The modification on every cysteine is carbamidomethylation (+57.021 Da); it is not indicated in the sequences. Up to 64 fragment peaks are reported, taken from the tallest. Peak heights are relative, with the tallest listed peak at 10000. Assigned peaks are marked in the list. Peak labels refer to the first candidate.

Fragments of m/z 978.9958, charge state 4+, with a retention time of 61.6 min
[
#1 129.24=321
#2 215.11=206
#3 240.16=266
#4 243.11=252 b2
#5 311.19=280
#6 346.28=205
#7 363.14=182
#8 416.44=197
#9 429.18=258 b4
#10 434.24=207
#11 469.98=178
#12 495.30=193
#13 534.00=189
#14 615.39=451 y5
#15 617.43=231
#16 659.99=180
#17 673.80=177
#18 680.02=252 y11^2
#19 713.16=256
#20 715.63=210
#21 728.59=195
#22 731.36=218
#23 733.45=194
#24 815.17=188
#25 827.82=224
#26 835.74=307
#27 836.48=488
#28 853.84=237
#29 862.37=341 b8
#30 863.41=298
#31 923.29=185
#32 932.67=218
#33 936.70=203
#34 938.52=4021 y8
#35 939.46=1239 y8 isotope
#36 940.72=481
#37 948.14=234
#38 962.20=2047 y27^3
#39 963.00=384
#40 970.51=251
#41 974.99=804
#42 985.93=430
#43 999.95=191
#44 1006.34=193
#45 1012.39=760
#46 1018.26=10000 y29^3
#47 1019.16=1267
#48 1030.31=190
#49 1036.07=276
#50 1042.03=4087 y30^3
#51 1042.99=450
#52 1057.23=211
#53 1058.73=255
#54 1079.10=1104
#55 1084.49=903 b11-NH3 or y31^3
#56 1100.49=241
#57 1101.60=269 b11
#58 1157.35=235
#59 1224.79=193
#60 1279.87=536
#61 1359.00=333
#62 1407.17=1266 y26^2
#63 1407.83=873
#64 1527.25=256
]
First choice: IEGESFQAPAAPSAGTSIAEKEAPNTEYKPLLPNQTR
Est. probability: 90%
Modified residues: none
Molecular formula: C171H270N46O59
Mass error: -0.0 ppm
Intensity explained: 60%
Bond coverage: 9 of 36
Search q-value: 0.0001
Order taken from the database: I1-E2, G3-E4, S5-Q7, P9-A10, P12-T26, E27-K29, P30-L32, P33-R37

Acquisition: Sample from Methylorubrum extorquens PA1. Experimental condition: strain: PA1; material: bacterial cells; setting: in planta (Arabidopsis thaliana phyllosphere). The digestion used trypsin. The fragmentation method was HCD, and the measurements were made on Orbitrap Fusion. Fragment tolerance: 0.5 m/z.